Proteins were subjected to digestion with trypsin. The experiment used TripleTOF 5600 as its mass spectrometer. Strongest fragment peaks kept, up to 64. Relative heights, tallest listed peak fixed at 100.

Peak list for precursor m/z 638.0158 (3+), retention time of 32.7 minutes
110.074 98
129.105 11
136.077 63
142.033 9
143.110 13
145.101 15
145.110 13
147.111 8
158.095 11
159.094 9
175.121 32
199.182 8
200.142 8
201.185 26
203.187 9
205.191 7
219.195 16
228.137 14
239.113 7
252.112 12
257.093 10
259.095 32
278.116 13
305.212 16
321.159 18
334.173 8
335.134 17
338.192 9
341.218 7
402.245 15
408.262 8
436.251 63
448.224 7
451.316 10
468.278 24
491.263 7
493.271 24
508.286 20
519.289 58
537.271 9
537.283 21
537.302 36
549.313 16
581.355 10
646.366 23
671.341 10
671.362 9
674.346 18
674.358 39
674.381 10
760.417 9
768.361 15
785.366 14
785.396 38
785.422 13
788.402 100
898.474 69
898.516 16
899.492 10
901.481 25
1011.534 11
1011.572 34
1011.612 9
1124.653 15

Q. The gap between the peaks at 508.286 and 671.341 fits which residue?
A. Gap of 163.055 observed, consistent with residue mass 163.063 for tyrosine (Y).

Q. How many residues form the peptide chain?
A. Residue count: 13.

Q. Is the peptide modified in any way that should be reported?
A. Yes. To report: an iTRAQ 8-plex tag on the N-terminus.

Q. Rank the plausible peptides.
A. [iTRAQ8plex]-MTHNLLLNYGLYR (99%)

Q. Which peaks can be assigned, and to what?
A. 110.074 imm(H); 136.077 imm(Y); 158.095 y1-NH3; 175.121 y1; 239.113 internal TH; 305.212 intact tag; 321.159 y2-NH3; 334.173 internal YGL; 335.134 internal NYG; 341.218 internal NLL; 408.262 a1; 436.251 b1; 491.263 y4-NH3; 508.286 y4; 519.289 b2-H2O; 537.302 b2; 646.366 a3; 671.341 y5; 674.358 b3; 768.361 y6-NH3; 785.396 y6; 788.402 b4; 898.474 y7; 901.481 b5; 1011.572 y8; 1124.653 y9

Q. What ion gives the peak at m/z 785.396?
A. At m/z 785.396: y6, corresponding to the last 6 residues (NYGLYR), charge 1+.

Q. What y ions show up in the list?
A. y1, y4, y5, y6, y7, y8 and y9.

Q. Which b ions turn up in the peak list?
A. b1, b2, b3, b4 and b5.

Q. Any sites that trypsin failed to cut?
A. It has none.